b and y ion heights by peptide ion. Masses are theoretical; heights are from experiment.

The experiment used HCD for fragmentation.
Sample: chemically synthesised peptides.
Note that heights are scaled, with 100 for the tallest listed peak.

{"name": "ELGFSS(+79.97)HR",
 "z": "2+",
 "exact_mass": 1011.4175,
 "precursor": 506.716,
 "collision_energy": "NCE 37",
 "msms": [[175.119,100.00,"y(1)"],[243.134,15.00,"b(2)"],[300.155,7.00,"b(3)"],[312.178,50.00,"y(2)"],[357.142,6.00,"y(5)++"],[385.653,8.00,"y(6)++"],[566.208,9.00,"y(4)"],[770.298,16.00,"y(6)"]]}

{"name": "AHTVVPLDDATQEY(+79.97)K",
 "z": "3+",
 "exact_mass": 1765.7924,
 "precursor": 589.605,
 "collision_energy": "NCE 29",
 "msms": [[147.113,9.00,"y(1)"],[209.103,8.00,"b(2)"],[303.174,37.01,"b(6)++"],[310.151,9.00,"b(3)"],[390.142,18.01,"y(2)"],[409.219,21.00,"b(4)"],[508.288,100.00,"b(5)"],[519.185,9.00,"y(3)"],[647.244,9.00,"y(4)"],[748.291,36.01,"y(5)"],[819.328,9.00,"y(6)"],[934.355,18.99,"y(7)"],[948.479,5.00,"b(9)"],[1049.382,21.00,"y(8)"]]}

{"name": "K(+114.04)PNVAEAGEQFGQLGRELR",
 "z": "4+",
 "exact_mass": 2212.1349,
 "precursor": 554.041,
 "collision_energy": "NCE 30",
 "msms": [[175.119,4.00,"y(1)"],[277.158,2.00,"b(4)++"],[288.203,10.00,"y(2)"],[312.677,4.00,"b(5)++"],[315.688,3.00,"y(5)++"],[340.198,4.00,"b(2)"],[372.230,4.00,"y(6)++"],[377.198,6.00,"b(6)++"],[401.891,2.00,"y(10)+++"],[412.717,2.00,"b(7)++"],[417.246,1.00,"y(3)"],[436.259,2.00,"y(7)++"],[441.227,2.00,"b(8)++"],[454.241,8.00,"b(3)"],[464.770,36.01,"y(8)++"],[505.749,2.00,"b(9)++"],[538.304,64.01,"y(9)++"],[553.309,38.99,"b(4)"],[569.778,1.00,"b(10)++"],[602.333,68.99,"y(10)++"],[624.346,24.00,"b(5)"],[666.855,27.00,"y(11)++"],[695.365,100.00,"y(12)++"],[730.884,54.98,"y(13)++"],[753.389,27.00,"b(6)"],[795.405,48.00,"y(14)++"],[824.426,8.00,"b(7)"],[830.924,5.00,"y(15)++"],[881.448,8.00,"b(8)"],[1010.490,3.00,"b(9)"]]}

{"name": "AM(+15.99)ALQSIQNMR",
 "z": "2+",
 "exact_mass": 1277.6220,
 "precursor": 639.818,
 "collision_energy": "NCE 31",
 "msms": [[175.119,11.00,"y(1)"],[219.080,64.99,"b(2)"],[290.117,87.01,"b(3)"],[306.159,5.00,"y(2)"],[403.201,12.00,"b(4)"],[420.202,11.00,"y(3)"],[438.721,1.00,"y(7)++"],[548.261,27.00,"y(4)"],[604.300,2.00,"y(10)++"],[618.292,1.00,"b(6)"],[661.345,20.00,"y(5)"],[748.377,77.00,"y(6)"],[876.436,100.00,"y(7)"],[989.520,40.99,"y(8)"],[1060.557,81.01,"y(9)"]]}

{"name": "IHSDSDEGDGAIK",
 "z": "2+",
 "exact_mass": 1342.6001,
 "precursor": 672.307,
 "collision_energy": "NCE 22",
 "msms": [[147.113,4.00,"y(1)"],[251.150,74.02,"b(2)"],[260.197,2.00,"y(2)"],[338.182,6.00,"b(3)"],[388.255,8.00,"y(4)"],[453.209,4.00,"b(4)"],[560.304,4.00,"y(6)"],[615.765,60.01,"y(12)++"],[655.268,8.00,"b(6)"],[689.346,5.00,"y(7)"],[891.405,7.00,"y(9)"],[956.359,7.00,"b(9)"],[1006.432,10.00,"y(10)"],[1084.418,4.00,"b(11)"],[1093.464,100.00,"y(11)"],[1197.502,6.00,"b(12)"]]}

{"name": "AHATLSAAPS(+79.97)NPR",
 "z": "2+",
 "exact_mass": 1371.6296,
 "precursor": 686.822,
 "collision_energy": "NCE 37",
 "msms": [[175.119,10.00,"y(1)"],[209.103,100.00,"b(2)"],[272.172,12.00,"y(2)"],[280.140,33.01,"b(3)"],[381.188,10.00,"b(4)"],[386.215,4.00,"y(3)"],[494.272,5.00,"b(5)"],[723.378,4.00,"b(8)"]]}

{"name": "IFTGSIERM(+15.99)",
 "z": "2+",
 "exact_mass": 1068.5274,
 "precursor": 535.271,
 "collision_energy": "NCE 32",
 "msms": [[166.053,17.00,"y(1)"],[261.160,34.01,"b(2)"],[322.154,4.00,"y(2)"],[362.207,3.00,"b(3)"],[451.197,12.00,"y(3)"],[478.729,6.00,"y(8)++"],[564.281,10.00,"y(4)"],[651.313,17.00,"y(5)"],[708.334,41.99,"y(6)"],[809.382,100.00,"y(7)"],[956.451,21.00,"y(8)"]]}

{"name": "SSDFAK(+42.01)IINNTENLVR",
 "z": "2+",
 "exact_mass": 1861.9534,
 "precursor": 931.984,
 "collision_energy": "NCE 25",
 "msms": [[175.119,15.00,"y(1)"],[274.187,10.00,"y(2)"],[290.098,8.00,"b(3)"],[387.271,6.00,"y(3)"],[437.167,6.00,"b(4)"],[501.314,10.00,"y(4)"],[508.204,16.00,"b(5)"],[630.357,7.00,"y(5)"],[678.309,39.99,"b(6)"],[713.904,4.00,"y(12)++"],[731.405,12.00,"y(6)"],[787.438,5.00,"y(13)++"],[791.393,37.99,"b(7)"],[845.448,18.99,"y(7)"],[904.477,15.00,"b(8)"],[959.490,71.00,"y(8)"],[1018.520,4.00,"b(9)"],[1072.575,100.00,"y(9)"],[1132.563,3.00,"b(10)"],[1185.659,68.02,"y(10)"],[1233.611,2.00,"b(11)"],[1355.764,27.00,"y(11)"],[1426.801,11.00,"y(12)"],[1589.781,3.00,"b(14)"],[1688.849,4.00,"b(15)"]]}

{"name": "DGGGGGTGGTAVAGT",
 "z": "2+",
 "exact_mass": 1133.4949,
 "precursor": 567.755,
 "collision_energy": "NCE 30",
 "msms": [[120.066,90.23,"y(1)"],[173.056,31.71,"b(2)"],[177.087,100.00,"y(2)"],[230.077,41.46,"b(3)"],[248.124,24.39,"y(3)"],[287.099,39.01,"b(4)"],[344.120,19.51,"b(5)"],[347.193,7.32,"y(4)"],[401.142,12.19,"b(6)"],[418.230,2.44,"y(5)"],[502.189,19.51,"b(7)"],[717.280,17.08,"b(10)"],[788.317,65.87,"b(11)"],[848.411,4.88,"y(11)"],[887.385,46.34,"b(12)"],[958.422,14.64,"b(13)"],[1015.444,4.88,"b(14)"]]}

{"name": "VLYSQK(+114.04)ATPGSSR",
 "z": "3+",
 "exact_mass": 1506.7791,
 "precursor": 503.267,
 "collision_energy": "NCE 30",
 "msms": [[136.073,9.00,"imm(Y)"],[175.119,2.00,"y(1)"],[213.160,20.00,"b(2)"],[252.132,23.00,"y(5)++"],[262.151,2.00,"y(2)"],[302.656,2.00,"y(6)++"],[349.183,2.00,"y(3)"],[376.223,2.00,"b(3)"],[406.204,11.00,"y(4)"],[459.244,4.00,"y(8)++"],[503.257,100.00,"y(5)"],[523.273,3.00,"y(9)++"],[566.789,6.00,"y(10)++"],[604.305,18.99,"y(6)"],[648.321,10.00,"y(11)++"],[675.342,18.01,"y(7)"],[704.863,2.00,"y(12)++"],[904.489,1.00,"b(7)"],[917.480,6.00,"y(8)"],[1005.536,1.00,"b(8)"],[1045.538,1.00,"y(9)"]]}

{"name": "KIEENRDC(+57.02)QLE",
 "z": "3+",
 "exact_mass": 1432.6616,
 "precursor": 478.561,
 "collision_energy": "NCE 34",
 "msms": [[148.060,100.00,"y(1)"],[242.186,6.00,"b(2)"],[261.145,17.00,"y(2)"],[371.229,3.00,"b(3)"],[385.711,5.00,"b(6)++"],[443.225,15.00,"b(7)++"],[523.240,37.99,"b(8)++"],[587.269,73.00,"b(9)++"],[643.812,8.00,"b(10)++"],[885.442,2.00,"b(7)"],[934.405,3.00,"y(7)"],[1173.532,2.00,"b(9)"]]}

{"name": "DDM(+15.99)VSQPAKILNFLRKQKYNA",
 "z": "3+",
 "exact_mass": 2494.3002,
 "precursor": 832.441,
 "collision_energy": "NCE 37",
 "msms": [[204.098,6.00,"y(2)"],[231.061,24.00,"b(2)"],[367.161,11.00,"y(3)"],[378.097,100.00,"b(3)"],[477.165,8.00,"b(4)"],[495.256,9.00,"y(4)"],[564.197,3.00,"b(5)"],[754.441,4.00,"y(12)++"],[818.488,5.00,"y(13)++"],[902.533,15.00,"y(15)++"],[907.511,4.00,"y(7)"],[966.562,3.00,"y(16)++"],[1010.079,3.00,"y(17)++"],[1020.595,4.00,"y(8)"],[1167.663,5.00,"y(9)"],[1281.706,9.00,"y(10)"],[1394.790,10.00,"y(11)"],[1507.874,2.00,"y(12)"]]}